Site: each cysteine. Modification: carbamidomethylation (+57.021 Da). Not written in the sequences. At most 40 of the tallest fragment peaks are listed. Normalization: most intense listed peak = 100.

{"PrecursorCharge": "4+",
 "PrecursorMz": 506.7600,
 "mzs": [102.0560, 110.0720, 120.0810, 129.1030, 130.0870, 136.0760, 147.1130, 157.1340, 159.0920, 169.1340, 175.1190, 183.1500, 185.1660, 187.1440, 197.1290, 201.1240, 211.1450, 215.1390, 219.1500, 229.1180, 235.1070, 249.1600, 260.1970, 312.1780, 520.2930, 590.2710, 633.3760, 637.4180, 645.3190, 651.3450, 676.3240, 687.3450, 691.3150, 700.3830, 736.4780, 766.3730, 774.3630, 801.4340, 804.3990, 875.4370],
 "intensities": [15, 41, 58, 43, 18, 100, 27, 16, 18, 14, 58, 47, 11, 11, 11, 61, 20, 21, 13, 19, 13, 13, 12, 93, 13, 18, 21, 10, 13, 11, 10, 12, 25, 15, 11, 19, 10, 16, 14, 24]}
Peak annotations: 175.1190 y1+ +R; 312.1780 y2+ +H; 590.2710 y4+ +YD; 691.3150 y5+ +T; 804.3990 y6+ +L; 875.4370 y7+ +A; 229.1180 b2+ +VE; 201.1240 a2+; 187.1440 int(LT-CO); 197.1290 int(LT-H2O); 215.1390 int(LT); 102.0560 imm. E; 110.0720 imm. H; 136.0760 imm. Y
Peptide call: VEIRPMM(ox)YLALTYDHR (55%); else VEIRPM(ox)MYLALTYDHR (35%)
Taxon: Neurospora crassa

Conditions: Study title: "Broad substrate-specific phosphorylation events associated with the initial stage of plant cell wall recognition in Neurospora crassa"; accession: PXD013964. The sample comes from Neurospora crassa. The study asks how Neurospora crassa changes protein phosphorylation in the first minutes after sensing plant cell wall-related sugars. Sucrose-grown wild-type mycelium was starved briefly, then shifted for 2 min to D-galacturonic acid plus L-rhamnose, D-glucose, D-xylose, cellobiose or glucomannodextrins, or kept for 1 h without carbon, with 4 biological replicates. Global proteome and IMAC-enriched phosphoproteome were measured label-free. Recorded for this sample: strain: FGSC 2489; genotype: wild type; medium: Vogel's salts, pre-grown on 2% sucrose; treatment: D-galacturonic acid + L-rhamnose; dose: 1 mM each; time: 2 minute. Digest: trypsin. MS instrument: Q Exactive.